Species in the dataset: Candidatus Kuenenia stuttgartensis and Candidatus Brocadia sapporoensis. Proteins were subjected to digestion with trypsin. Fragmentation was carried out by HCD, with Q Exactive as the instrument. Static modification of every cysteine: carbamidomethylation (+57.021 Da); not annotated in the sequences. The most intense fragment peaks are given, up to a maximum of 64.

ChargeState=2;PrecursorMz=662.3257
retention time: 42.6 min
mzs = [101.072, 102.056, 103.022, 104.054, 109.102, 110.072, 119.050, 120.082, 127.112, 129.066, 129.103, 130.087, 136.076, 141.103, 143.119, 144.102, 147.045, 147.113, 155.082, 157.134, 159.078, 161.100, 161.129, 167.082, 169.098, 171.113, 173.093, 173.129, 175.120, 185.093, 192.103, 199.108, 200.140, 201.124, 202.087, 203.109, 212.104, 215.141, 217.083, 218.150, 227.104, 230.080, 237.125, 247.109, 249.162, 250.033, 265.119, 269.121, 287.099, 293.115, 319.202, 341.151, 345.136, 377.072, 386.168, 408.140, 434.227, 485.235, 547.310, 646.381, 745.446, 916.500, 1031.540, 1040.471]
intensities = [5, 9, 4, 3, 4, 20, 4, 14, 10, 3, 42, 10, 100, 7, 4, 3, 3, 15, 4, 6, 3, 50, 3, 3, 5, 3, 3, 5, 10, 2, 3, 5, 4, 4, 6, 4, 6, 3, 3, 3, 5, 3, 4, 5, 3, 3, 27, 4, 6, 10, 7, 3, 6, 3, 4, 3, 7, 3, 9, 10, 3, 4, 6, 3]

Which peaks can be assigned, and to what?
147.113 y1
218.150 y2
319.202 y3
434.227 y4
547.310 y5
646.381 y6
745.446 y7
916.500 y9
1031.540 y10
293.115 b2
408.140 b3
129.103 y1-H2O
130.087 y1-NH3
200.140 y2-H2O
201.124 y2-NH3
265.119 a2
155.082 int(TA-H2O)
173.093 int(TA)
217.083 int(DT)
287.099 int(DGN)
386.168 int(DGNV)
102.056 Imm-E
136.076 Imm-Y

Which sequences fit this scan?
YEDGNVVIDTAK
How sure: 99%
Lower-ranked matches: nothing close

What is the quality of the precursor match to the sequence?
+1.1 ppm, based on a calculated m/z of 662.3250.

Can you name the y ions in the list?
y1, y2, y3, y4, y5, y6, y7, y9 and y10.

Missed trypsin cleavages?
Zero missed sites.